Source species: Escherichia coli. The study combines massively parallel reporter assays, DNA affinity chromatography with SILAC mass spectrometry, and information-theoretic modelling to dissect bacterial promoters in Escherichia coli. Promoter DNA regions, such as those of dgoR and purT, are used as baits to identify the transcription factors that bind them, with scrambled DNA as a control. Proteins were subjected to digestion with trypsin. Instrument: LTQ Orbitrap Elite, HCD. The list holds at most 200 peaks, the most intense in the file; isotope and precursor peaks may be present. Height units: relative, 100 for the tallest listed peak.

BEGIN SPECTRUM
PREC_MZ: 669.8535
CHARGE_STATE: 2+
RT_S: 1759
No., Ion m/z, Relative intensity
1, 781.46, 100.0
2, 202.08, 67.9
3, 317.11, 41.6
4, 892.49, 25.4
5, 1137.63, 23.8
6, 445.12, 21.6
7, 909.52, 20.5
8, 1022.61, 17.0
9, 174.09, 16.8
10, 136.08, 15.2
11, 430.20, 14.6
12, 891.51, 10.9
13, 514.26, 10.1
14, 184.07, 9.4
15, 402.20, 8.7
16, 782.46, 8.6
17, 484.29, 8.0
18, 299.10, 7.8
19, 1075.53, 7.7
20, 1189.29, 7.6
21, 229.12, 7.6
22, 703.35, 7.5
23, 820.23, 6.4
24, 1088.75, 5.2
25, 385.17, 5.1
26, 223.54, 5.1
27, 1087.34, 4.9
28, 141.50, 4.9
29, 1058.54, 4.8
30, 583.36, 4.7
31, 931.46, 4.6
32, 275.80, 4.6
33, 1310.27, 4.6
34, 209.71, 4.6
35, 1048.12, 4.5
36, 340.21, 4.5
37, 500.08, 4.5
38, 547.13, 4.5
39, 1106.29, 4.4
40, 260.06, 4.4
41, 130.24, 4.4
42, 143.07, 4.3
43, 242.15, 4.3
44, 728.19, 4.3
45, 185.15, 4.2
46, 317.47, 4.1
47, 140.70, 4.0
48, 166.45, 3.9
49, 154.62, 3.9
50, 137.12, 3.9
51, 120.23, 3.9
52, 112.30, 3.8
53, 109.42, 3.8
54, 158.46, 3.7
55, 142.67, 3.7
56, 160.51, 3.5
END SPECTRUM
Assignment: NSDIQPTVESLK[+8.0142]
P(correct): 99%
Formula: C50[13C]6H95N13[15N]2O22 | Monoisotopic mass: 1337.6918 Da | Intensity explained: 68% | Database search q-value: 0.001 | Protein match: Histidine-binding periplasmic protein (hisJ, P0AEU2) | Protein's organism: Escherichia coli | Measured neutral mass: 1337.692 Da | Residues whose order the peaks leave open: N1-S2, P6-T7, E9-K12
Fragment matches: y(7) 781.46 | b(2) 202.08 | b(3) 317.11 | y(8)-NH3 892.49 | y(10) 1137.63 | y(8) 909.52 | y(9) 1022.61 | a(2) 174.09 | b(4) 430.20 | y(8)-H2O 891.51 | internal PTVES 514.26 | b(2)-H2O 184.07 | a(4) 402.20 | y(7) 13C 782.46 | y(4) 484.29 | b(3)-H2O 299.10 | internal DI 229.12 | y(5) 583.36 | internal IQ 242.15 | y(1)-H2O 137.12